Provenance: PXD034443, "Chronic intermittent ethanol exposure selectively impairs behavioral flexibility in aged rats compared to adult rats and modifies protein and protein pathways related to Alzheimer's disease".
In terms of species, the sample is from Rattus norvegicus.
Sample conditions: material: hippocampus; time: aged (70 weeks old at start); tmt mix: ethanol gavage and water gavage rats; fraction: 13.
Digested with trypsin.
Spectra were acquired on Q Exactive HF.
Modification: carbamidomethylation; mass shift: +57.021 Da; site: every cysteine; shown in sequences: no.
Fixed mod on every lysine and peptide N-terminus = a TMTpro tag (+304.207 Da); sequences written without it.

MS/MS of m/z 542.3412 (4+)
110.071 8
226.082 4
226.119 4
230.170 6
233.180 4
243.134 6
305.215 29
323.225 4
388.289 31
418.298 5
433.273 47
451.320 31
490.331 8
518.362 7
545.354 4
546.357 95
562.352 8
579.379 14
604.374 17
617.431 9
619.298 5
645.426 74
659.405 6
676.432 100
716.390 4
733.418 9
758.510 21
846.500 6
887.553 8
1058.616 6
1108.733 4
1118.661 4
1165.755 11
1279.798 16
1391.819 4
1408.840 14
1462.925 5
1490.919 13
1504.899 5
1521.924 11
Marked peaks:
m/z 451.32: y1
m/z 579.38: y2
m/z 676.43: y3
m/z 1108.73: y4
m/z 1165.76: y5
m/z 1279.80: y6
m/z 1408.84: y7
m/z 1521.92: y8
m/z 433.27: b1
m/z 546.36: b2
m/z 645.43: b3
m/z 758.51: b4
m/z 887.55: b5
m/z 1058.62: b7
m/z 1490.92: b8
m/z 562.35: y2-NH3
m/z 659.41: y3-NH3
m/z 1391.82: y7-NH3
m/z 1504.90: y8-NH3
m/z 518.36: a2
m/z 617.43: a3
m/z 1462.93: a8
m/z 226.12: internal PQ
m/z 243.13: internal LE
m/z 490.33: internal GK
m/z 604.37: internal NGK
m/z 733.42: internal ENGK
m/z 305.22: intact tag
Top candidate: QLVLENGKPQK
Certainty: 99%
PTMs: only the fixed ones; Calculated mass: 2165.3354 Da; Matched intensity: 87%; Taxon: Rattus norvegicus; Measured neutral mass: 2165.336 Da; Order not shown by the fragments: none